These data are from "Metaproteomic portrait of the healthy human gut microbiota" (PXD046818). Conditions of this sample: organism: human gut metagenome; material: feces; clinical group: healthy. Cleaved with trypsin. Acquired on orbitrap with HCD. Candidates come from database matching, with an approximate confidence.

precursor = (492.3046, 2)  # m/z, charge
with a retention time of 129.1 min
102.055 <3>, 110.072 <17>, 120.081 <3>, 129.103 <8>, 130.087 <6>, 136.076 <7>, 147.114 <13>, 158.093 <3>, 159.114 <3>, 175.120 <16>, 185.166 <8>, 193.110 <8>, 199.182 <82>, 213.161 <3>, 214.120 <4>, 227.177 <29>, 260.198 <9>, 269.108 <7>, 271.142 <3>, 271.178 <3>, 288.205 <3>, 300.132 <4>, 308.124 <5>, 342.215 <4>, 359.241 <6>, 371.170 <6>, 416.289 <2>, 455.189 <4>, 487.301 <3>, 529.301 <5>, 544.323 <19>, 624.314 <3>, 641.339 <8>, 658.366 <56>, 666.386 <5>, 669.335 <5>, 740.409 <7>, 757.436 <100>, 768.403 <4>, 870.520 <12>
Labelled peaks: 158.093 = y1-NH3 | 175.120 = y1 | 185.166 = int IV-CO | 199.182 = a2 | 213.161 = int IV | 214.120 = int VN | 227.177 = b2 | 271.142 = int VNG | 271.178 = y2-NH3 | 288.205 = y2 | 300.132 = int NGQ | 342.215 = y3-NH3 | 359.241 = y3 | 371.170 = int NGQA | 487.301 = y4 | 544.323 = y5 | 641.339 = y6-NH3 | 658.366 = y6 | 740.409 = y7-NH3 | 757.436 = y7 | 870.520 = y8
Interpretation: LIVNGQAIR [99%]
PTMs: none | Formula: C43H78N14O12 | Bonds covered: 8 of 8 | Order taken from the database: none